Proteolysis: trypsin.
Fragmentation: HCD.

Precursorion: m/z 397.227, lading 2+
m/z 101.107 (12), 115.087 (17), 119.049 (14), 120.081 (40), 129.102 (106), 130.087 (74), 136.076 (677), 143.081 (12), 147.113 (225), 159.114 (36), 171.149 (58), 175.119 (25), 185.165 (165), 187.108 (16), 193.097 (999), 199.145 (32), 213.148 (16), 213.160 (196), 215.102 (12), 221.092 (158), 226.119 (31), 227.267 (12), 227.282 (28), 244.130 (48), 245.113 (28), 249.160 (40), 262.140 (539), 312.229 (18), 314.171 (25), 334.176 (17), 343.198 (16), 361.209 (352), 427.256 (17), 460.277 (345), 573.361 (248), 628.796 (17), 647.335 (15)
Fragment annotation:
ion	m/z
a2	193.097
Imm-Y	136.076
y2	262.140
y3	361.209
y4	460.277
y5	573.361
y1	147.113
int(IV)	213.160
int(IV-CO)	185.165
b2	221.092
y1-H2O	129.102
y1-NH3	130.087
int(VV-CO)	171.149
y2-H2O	244.130
int(VV)	199.145
y2-NH3	245.113
int(VVD)	314.171
int(IVV)	312.229
int(IVVD)	427.256
b3	334.176
y3-H2O	343.198
int(VD-CO)	187.108
b6	647.335
int(VD)	215.102
Imm-K	101.107
Matches:
* GYIVVDK (firm, 99%)
Monoisotopic mass: 792.4382 Da
Matched intensity: 94%
Backbone bonds with an ion: 5 of 6
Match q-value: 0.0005